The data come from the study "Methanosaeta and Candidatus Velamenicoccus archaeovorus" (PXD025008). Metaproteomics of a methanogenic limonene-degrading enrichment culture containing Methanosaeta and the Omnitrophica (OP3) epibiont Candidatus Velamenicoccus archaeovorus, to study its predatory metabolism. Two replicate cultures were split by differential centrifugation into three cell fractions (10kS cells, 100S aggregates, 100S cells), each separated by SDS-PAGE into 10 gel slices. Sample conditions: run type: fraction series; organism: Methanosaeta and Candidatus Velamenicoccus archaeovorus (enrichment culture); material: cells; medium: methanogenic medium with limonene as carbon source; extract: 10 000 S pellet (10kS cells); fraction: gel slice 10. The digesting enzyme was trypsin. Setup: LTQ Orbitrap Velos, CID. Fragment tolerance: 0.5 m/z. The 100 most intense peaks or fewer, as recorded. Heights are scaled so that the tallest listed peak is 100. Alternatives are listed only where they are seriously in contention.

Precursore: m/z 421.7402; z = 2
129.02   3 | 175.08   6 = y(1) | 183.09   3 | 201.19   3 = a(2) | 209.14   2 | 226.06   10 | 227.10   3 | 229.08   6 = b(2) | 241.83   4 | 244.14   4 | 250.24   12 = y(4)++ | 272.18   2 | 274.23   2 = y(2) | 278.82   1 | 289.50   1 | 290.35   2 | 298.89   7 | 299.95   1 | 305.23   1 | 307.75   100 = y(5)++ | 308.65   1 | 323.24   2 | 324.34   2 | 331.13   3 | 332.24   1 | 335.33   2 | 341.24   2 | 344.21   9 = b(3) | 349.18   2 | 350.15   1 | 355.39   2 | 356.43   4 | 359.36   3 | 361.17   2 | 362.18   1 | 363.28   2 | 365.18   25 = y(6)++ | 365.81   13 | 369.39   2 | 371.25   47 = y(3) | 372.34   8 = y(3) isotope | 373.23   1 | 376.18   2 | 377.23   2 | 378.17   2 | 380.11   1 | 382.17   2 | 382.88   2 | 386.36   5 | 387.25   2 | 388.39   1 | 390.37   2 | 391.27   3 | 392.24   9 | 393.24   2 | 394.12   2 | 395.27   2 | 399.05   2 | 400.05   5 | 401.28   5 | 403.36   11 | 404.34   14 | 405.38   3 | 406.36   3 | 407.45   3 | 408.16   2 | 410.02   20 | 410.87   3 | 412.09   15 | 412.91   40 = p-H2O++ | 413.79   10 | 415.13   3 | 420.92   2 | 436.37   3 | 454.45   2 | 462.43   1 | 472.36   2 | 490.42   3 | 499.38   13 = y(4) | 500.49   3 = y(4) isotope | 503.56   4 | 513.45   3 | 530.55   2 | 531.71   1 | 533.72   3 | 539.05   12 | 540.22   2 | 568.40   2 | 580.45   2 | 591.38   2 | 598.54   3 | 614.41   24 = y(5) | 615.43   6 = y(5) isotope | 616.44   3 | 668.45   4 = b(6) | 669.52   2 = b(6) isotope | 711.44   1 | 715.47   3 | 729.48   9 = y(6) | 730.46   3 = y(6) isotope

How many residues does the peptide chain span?
7 residues in total.

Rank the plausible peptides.
IDDKPVR (98%)

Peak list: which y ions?
y1, y2, y3, y4, y5 and y6.

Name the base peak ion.
For m/z 307.75, the assignment is y(5)++: the last 5 residues (DKPVR), charge 2+.

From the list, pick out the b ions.
b2, b3 and b6.